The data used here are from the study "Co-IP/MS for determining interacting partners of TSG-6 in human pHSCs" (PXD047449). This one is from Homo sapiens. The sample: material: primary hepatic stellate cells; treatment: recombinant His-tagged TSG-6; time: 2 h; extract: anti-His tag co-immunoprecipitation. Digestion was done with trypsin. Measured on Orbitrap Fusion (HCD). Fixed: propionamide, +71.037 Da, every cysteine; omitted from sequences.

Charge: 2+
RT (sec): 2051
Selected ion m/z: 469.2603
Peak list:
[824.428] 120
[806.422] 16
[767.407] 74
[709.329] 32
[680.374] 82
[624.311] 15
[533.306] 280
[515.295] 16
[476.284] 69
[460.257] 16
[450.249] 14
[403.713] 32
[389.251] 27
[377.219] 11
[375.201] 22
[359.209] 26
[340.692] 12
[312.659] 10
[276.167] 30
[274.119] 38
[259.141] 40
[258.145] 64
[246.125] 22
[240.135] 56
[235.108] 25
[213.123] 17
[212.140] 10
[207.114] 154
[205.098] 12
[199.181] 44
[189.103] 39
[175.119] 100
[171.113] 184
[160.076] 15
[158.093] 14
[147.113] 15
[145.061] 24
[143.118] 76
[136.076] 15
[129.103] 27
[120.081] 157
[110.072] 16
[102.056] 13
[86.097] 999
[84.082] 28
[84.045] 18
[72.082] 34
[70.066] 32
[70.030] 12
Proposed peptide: LGSFGSITR
ID confidence: 99%
Other possibilities: none close
PTMs: none
Chemical formula: C41H68N12O13
Calculated mass: 936.5029 Da
Precursor mass error: +3.4 ppm
Explained intensity: 84%
Bonds covered: 8 of 8
Neutral mass: 936.506 Da
Residues the ladder does not order: none
Matched peaks:
* 86.10 = imm L/I
* 120.08 = imm F
* 143.12 = a2
* 145.06 = int(GS)
* 158.09 = y1-NH3
* 171.11 = b2
* 175.12 = y1
* 205.10 = int(FG)
* 207.11 = int(SF-CO)
* 235.11 = int(SF)
* 240.14 = b3-H2O
* 258.15 = b3
* 259.14 = y2-NH3
* 276.17 = y2
* 340.69 = y6 2+
* 375.20 = y7-H2O 2+
* 389.25 = y3
* 403.71 = y8-H2O 2+
* 460.26 = p-H2O 2+
* 476.28 = y4
* 515.30 = y5-H2O
* 533.31 = y5
* 680.37 = y6
* 767.41 = y7
* 806.42 = y8-H2O
* 824.43 = y8